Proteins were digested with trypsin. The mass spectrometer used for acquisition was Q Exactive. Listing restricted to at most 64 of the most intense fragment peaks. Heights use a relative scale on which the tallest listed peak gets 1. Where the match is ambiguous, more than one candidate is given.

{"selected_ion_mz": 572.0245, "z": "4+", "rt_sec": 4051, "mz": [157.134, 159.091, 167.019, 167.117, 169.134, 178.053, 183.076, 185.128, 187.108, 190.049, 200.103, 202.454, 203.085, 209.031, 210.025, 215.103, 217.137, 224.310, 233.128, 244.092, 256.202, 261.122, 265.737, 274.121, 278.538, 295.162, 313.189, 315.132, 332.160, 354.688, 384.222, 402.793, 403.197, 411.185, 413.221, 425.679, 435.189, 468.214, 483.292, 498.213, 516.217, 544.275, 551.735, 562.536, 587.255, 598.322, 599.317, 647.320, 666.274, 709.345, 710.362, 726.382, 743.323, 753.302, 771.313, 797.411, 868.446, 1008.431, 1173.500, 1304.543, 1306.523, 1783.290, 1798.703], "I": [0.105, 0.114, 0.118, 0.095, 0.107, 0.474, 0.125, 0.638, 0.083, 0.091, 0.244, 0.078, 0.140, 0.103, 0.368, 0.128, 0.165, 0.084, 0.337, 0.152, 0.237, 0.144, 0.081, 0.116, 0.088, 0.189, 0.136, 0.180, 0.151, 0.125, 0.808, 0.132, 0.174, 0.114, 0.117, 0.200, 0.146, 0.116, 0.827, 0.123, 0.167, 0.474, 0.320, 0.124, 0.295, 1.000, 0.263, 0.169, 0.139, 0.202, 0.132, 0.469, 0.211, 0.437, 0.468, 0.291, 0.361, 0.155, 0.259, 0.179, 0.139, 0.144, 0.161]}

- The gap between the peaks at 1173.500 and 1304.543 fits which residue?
  Observed difference: 131.043. Matching residue: methionine (M). Residue mass: 131.040.

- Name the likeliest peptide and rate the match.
  ADR[Label:13C(6)15N(4)]DESSPYAAMLAAQDVAQR[Label:13C(6)15N(4)], 99%

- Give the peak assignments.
  185.128: y1
313.189: y2
384.222: y3
483.292: y4
598.322: y5
726.382: y6
797.411: y7
868.446: y8
468.214: b4
771.313: b7
516.217: b9^2
551.735: b10^2
1173.500: b11
587.255: b11^2
1304.543: b12
167.117: y1-18
709.345: y6-17
354.688: y6-18^2
666.274: b6-18
753.302: b7-18
425.679: b8-18^2
743.323: a7
187.108: internal DV-28
200.103: internal AQ
203.085: internal AM
215.103: internal DV
233.128: internal PY-28
244.092: internal QD
261.122: internal PY
274.121: internal AAM
315.132: internal AQD
332.160: internal PYA
403.197: internal PYAA
411.185: internal R[Label:13C(6)15N(4)]DE
435.189: internal SSPY
647.320: internal PYAAML

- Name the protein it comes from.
  Small ribosomal subunit protein uS11 (RPS14, P62263), residues 64 to 84.

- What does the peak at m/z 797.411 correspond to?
  At m/z 797.411: y7, corresponding to the last 7 residues (AQDVAQR), charge 1+.

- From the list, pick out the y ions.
  y1, y2, y3, y4, y5, y6, y7 and y8.

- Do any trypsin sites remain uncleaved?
  The peptide contains none.